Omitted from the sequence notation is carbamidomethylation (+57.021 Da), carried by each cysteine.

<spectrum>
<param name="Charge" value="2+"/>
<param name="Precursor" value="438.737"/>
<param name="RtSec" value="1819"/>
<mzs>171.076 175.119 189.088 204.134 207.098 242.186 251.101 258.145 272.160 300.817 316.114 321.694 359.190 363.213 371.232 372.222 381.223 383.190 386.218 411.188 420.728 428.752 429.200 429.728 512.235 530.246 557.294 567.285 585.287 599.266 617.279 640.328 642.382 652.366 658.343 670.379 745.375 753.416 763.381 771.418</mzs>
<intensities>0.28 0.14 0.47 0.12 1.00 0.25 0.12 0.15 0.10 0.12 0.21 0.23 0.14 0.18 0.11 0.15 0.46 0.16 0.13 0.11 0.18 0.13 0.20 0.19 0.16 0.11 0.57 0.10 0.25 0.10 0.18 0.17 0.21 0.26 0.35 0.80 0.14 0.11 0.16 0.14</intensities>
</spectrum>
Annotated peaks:
207.098: y2
763.381: y7
242.186: b2
371.232: b3
557.294: b5
670.379: b6
771.418: b7
386.218: b7^2+
189.088: y2-H2O
359.190: y4-H2O
617.279: y6-H2O
745.375: y7-H2O
652.366: b6-H2O
753.416: b7-H2O
642.382: a6
429.728: precursor-H2O^2+
258.145: KE internal
272.160: GLT internal
316.114: EEG internal
429.200: EEGL internal
Candidate: LKEEGLTS - 99%
Molecular formula: C37H65N9O15
Calculated monoisotopic mass: 875.4600 Da
Explained intensity: 61%
Bonds covered: 6 of 7
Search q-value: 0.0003
Stretches of unproven order: E4-G5

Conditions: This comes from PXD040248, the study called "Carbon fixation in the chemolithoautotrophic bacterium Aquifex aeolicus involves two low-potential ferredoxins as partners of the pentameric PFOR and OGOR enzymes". The sample material stems from Aquifex aeolicus. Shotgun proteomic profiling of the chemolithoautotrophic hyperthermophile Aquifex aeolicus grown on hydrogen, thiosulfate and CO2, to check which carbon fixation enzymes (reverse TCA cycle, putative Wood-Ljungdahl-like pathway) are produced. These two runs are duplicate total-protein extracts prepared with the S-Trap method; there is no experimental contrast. The sample: strain: VF5; material: cells; medium: SME mineral medium with H2/CO2 and thiosulfate; time: late exponential phase; extract: soluble fraction. Proteins were proteolysed with trypsin. Spectra were acquired by HCD fragmentation; the instrument was Q Exactive.